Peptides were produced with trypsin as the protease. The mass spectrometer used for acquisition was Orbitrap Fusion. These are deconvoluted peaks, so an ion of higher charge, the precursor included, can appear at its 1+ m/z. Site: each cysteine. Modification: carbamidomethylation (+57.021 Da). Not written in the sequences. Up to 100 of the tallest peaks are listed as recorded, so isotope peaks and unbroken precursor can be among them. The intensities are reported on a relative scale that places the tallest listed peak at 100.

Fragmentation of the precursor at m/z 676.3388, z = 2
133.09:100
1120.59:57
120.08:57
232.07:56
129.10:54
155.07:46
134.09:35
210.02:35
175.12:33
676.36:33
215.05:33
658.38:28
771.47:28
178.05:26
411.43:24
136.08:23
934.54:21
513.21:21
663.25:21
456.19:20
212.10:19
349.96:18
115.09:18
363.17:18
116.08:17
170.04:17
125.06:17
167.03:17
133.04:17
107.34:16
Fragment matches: imm C(cam) (133.04), imm Y (136.08), y1 (175.12), b2 (232.07), y5 (658.38), y6 (771.47), y7 (934.54), y9 (1120.59)
Top hit: ACADYLEQLLR
Chance of being right: 0.99
Elemental formula: C58H94N16O19S | Theoretical neutral mass: 1350.6602 Da | Mass error: +2.1 ppm | Share of listed intensity explained: 29% | Backbone bonds with an ion: 5 of 10 | Order not fixed by the main ion series: A1-C2, A3-D4, E7-L10